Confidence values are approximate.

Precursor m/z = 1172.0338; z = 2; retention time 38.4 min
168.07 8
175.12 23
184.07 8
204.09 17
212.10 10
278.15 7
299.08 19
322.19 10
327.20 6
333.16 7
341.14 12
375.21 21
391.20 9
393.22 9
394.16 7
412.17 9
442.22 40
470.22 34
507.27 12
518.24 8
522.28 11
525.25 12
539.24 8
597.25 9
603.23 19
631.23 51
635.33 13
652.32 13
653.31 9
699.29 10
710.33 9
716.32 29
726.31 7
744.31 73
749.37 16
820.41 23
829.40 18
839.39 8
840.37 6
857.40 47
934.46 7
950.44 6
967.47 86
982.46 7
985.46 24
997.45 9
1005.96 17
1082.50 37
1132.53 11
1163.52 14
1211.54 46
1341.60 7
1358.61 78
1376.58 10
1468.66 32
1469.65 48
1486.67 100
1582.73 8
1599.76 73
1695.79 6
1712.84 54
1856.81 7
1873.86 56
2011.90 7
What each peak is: none
Matches: unidentified
Observed mass: 2342.053 Da

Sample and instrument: Sample source (organism): Trichuris suis. The study characterises N-glycans of the porcine whipworm Trichuris suis and tests their recognition by lectins, C-reactive protein and infected pig sera using a natural glycan microarray. The deposited LC-MS/MS run is a proteomic identification of a selected SDS-PAGE gel band from worm material. Protein digestion was performed with trypsin. What were the spectra measured on? Q Exactive.